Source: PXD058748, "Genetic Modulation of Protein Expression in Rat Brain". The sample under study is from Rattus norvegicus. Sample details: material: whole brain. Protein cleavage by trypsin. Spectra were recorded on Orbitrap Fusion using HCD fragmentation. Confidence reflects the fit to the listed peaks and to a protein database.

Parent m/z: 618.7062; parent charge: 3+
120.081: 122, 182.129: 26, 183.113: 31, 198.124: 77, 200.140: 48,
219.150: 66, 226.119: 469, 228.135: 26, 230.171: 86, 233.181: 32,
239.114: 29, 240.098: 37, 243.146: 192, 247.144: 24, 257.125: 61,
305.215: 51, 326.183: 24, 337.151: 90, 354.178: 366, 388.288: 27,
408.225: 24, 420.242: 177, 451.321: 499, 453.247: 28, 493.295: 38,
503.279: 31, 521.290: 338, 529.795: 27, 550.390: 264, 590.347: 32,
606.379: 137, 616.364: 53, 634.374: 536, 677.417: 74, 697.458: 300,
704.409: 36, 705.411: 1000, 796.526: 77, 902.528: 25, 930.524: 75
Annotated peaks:
y1: 451.321
y2: 550.390
y3: 697.458
y4: 796.526
b1: 420.242
b2: 521.290
b3: 634.374
b4: 705.411
b6: 930.524
b2-H2O: 503.279
b3-H2O: 616.364
a2: 493.295
a3: 606.379
a4: 677.417
a6: 902.528
internal PQ-CO: 198.124
internal QV-CO: 200.140
internal VF-CO: 219.150
internal PQ: 226.119
internal QV: 228.135
internal VF: 247.144
internal QQ: 257.125
internal PQQ: 354.178
internal PQQV: 453.247
Imm-F: 120.081
whole tag: 305.215
Leading candidate: [TMTpro]-DTIAPQQVFVK[TMTpro] (very strong, 99%)
Elemental formula: C73[13C]14H142N16[15N]4O23 | Error: +3.2 ppm | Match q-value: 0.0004 | From protein: Protein associated with LIN7 2, MAGUK p55 family member (Pals2, B5DFE0) | Residues the ladder does not order: P5-Q6